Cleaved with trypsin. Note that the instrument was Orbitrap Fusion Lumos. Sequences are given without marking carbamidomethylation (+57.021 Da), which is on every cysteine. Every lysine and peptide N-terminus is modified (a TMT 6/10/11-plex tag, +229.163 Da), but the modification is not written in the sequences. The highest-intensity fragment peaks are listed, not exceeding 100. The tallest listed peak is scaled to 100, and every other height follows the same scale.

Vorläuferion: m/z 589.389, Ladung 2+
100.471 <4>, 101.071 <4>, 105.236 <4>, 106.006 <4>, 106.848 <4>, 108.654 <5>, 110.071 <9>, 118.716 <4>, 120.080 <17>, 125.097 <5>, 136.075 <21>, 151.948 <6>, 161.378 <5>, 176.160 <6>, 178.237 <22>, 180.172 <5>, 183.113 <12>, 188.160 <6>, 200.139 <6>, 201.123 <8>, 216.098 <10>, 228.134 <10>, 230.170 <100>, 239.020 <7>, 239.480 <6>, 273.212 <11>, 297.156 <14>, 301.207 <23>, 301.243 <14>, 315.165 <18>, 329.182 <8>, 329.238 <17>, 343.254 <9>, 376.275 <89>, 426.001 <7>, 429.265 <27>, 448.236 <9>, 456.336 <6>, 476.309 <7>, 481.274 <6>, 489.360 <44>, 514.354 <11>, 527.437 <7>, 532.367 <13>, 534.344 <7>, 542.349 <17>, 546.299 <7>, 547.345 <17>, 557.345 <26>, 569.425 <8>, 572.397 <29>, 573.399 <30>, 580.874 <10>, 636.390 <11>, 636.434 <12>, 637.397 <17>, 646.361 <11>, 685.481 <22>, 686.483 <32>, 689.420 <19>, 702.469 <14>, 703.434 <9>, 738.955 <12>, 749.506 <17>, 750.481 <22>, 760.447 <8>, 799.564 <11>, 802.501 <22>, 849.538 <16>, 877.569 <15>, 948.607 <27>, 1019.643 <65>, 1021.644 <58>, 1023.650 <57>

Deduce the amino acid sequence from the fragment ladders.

The precursor is at m/z 589.389, its charge is 2+, and its neutral mass is 1176.763 Da.

y series (read from the C-terminus; start 19.018, water plus a proton):
y1 376.275: +357.257 = K(+229.16)
y ion 532.367: +156.092 = tentatively R, or G + V, order unknown
y ion 702.469: +170.102 = tentatively A + V, or G + L/I, order unknown
y ion 849.538: +147.069 = F
Spacing between the final y ion and MH+: 328.23 = V with the terminal +229.16

For the b series, read from the N-terminus and start from a proton (1.007):
b1 329.238: +328.231 = V with the terminal +229.16
b2 476.309: +147.071 = F
b3 547.345: +71.036 = A
b ion 703.434: +156.089 = tentatively R, or G + V, order unknown
b ion 802.501: +99.067 = V
Spacing between the final b ion and MH+ minus water: 357.26 = K(+229.16)

b 547.345 plus y 532.367 differs from the neutral mass plus two protons by 99.07 = V
b 703.434 plus y 532.367 differs from the neutral mass plus two protons by 57.02 = G

VFAVGVK matches; calculated mass 1176.764 Da.

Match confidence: 95%
Peak assignments:
120.080  F immonium
230.170  whole tag
301.243  a1
329.238  b1
376.275  y1
476.309  b2
514.354  y3-H2O
532.367  y3
547.345  b3
580.874  prec-NH3++
702.469  y5
703.434  b5
802.501  b6
849.538  y6